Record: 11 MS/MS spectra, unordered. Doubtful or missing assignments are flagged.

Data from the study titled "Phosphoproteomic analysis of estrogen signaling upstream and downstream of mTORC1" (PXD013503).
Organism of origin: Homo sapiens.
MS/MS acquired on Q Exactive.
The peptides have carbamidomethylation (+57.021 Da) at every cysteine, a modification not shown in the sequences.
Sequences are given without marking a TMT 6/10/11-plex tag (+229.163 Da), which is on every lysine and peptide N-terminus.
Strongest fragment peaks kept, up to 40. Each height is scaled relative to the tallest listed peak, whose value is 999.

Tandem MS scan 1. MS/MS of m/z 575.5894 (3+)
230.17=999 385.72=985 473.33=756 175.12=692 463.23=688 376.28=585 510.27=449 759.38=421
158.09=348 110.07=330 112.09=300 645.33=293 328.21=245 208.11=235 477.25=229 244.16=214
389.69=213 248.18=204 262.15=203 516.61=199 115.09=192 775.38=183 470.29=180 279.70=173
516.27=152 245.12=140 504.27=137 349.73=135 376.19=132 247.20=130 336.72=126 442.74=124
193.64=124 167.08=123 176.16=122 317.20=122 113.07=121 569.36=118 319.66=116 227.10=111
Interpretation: RTVS[Phospho]DNS[Phospho]LSNSR (highly likely) or RTVS[Phospho]DNSLS[Phospho]NSR (less likely)
Organism: Homo sapiens
Stretches of unproven order: V3-L8
Annotated peaks (best match): 112.09 R-NH3 immonium, 158.09 y1-NH3+, 175.12 y1+, 193.64 b1++, 230.17 whole tag, 244.16 b2++, 245.12 y2-NH3+, 262.15 y2+, 328.21 b4-H3PO4++, 376.19 y3+, 385.72 b5-H3PO4++, 442.74 b6-H3PO4++, 463.23 y4+, 470.29 b2-NH3+, 569.36 b3-NH3+, 645.33 y6-H3PO4+, 759.38 y7-H3PO4+

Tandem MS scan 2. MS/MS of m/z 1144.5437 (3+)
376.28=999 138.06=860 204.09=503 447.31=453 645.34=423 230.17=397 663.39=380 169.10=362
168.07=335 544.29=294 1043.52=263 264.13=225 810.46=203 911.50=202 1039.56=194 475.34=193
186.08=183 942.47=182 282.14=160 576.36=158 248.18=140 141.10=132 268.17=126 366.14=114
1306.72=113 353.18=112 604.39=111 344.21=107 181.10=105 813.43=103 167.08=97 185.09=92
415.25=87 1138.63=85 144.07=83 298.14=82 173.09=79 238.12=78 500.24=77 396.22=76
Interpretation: unidentified

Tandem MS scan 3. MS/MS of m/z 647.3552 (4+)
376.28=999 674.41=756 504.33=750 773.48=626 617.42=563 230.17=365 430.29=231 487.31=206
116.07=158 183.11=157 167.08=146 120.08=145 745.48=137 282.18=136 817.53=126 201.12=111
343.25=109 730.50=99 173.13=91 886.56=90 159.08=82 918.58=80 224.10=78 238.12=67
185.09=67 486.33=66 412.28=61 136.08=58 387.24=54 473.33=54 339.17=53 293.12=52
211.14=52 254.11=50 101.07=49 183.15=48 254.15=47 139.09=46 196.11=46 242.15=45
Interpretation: no reliable match

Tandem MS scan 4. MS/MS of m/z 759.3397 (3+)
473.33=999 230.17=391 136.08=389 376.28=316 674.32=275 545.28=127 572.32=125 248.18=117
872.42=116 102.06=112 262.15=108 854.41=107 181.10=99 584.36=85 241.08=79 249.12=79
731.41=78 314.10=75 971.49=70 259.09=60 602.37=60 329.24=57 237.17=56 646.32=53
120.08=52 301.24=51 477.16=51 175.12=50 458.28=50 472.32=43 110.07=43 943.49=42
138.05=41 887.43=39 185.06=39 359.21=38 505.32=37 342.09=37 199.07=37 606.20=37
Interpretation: EGEEPTVYS[Phospho]DEEEPK (more likely than not) or EGEEPTVY[Phospho]SDEEEPK (less likely)
Organism: Homo sapiens
Annotated peaks (best match): 102.06 E immonium, 136.08 Y immonium, 230.17 whole tag, 237.17 y2++, 241.08 internal EE-H2O, 259.09 internal EE, 359.21 b1+, 376.28 y1+, 473.33 y2+, 545.28 b3+, 584.36 y3-H2O+, 602.37 y3+, 646.32 a4+, 674.32 b4+, 731.41 y4+, 854.41 b6-H2O+, 872.42 b6+, 943.49 a7+, 971.49 b7+

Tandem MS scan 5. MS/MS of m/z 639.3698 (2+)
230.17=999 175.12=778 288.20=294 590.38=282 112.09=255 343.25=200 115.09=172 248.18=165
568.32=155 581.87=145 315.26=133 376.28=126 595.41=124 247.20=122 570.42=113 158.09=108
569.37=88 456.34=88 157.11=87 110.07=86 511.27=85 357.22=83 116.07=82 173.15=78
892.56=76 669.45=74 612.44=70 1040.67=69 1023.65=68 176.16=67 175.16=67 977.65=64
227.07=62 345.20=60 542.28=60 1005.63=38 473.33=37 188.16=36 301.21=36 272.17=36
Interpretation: LLRPNS[Phospho]LR (almost certain)
Organism: Homo sapiens
Stretches of unproven order: P4-S6
Annotated peaks: 112.09 R-NH3 immonium, 157.11 y1-H2O+, 158.09 y1-NH3+, 175.12 y1+, 230.17 whole tag, 288.20 y2+, 315.26 a1+, 343.25 b1+, 357.22 y3-H3PO4+, 456.34 b2+, 568.32 y5-H3PO4+, 590.38 precursor-H3PO4++, 595.41 b3-NH3+, 612.44 b3+, 892.56 b6-H3PO4+, 1005.63 b7-H3PO4+

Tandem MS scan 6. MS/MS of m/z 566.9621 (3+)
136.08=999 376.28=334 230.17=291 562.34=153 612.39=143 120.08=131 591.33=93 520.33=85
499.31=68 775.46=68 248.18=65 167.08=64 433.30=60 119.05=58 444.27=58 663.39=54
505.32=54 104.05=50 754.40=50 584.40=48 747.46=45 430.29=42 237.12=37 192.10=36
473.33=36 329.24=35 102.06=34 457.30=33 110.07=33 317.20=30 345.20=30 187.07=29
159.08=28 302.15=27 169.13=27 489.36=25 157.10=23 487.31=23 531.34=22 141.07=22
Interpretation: SIS[Phospho]LYYTGEK (almost certain)
Organism: Homo sapiens
Stretches of unproven order: S3-Y6
Annotated peaks: 102.06 E immonium, 136.08 Y immonium, 141.07 internal TG-H2O, 159.08 internal TG, 187.07 internal GE, 230.17 whole tag, 317.20 b1+, 376.28 y1+, 430.29 b2+, 487.31 y2-H2O+, 499.31 b3-H3PO4+, 505.32 y2+, 562.34 y3+, 612.39 b4-H3PO4+, 663.39 y4+, 775.46 b5-H3PO4+

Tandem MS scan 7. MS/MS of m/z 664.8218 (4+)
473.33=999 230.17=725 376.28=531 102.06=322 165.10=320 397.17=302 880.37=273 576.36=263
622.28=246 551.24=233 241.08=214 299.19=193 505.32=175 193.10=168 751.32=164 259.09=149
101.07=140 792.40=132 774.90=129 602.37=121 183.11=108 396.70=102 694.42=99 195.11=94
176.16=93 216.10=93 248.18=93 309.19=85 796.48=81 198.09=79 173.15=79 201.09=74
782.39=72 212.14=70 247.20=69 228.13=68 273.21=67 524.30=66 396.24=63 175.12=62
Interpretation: S[Phospho]PGAEEVQSQEQTRQDAEK as its M+1 isotope (almost certain)
Organism: Homo sapiens
Stretches of unproven order: P2-G3, V7-Q8, S9-D16
Annotated peaks: 101.07 Q immonium, 102.06 E immonium, 230.17 whole tag, 376.28 y1+, 397.17 b1+, 505.32 y2+, 524.30 b4-H3PO4+, 551.24 b3+, 576.36 y3+, 622.28 b4+, 751.32 b5+, 774.90 y11++, 782.39 b6-H3PO4+, 880.37 b6+

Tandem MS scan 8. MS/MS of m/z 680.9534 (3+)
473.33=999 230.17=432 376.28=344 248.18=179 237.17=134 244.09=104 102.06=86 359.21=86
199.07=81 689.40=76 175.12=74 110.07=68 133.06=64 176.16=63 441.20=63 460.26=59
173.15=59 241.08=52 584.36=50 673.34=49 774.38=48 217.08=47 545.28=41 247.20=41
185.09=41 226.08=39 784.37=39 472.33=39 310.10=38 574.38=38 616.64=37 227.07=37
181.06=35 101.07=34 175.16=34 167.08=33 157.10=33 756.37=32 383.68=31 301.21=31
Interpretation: no peptide assigned

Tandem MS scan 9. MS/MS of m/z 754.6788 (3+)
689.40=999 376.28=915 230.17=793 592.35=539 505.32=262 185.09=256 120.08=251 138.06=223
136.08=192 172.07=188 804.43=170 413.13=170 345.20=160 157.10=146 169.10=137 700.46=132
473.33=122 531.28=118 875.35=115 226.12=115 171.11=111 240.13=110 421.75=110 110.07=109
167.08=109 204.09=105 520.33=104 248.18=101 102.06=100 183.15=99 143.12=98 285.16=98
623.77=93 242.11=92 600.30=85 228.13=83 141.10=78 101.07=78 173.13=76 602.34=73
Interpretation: no peptide assigned

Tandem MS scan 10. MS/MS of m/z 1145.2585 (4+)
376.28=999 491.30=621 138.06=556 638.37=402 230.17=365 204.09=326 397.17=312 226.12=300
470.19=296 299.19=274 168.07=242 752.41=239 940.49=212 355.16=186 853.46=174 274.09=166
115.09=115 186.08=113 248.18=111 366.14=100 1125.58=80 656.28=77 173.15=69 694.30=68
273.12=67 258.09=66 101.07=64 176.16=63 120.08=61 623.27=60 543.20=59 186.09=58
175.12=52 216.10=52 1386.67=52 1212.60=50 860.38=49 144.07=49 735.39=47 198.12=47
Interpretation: not identified

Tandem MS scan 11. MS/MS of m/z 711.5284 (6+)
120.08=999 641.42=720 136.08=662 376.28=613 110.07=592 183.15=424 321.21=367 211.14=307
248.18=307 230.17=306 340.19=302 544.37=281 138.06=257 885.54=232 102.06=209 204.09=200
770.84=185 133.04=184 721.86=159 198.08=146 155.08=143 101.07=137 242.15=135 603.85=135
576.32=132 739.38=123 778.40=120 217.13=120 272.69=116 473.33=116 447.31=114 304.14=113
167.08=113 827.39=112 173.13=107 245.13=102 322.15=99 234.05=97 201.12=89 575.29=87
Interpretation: no peptide assigned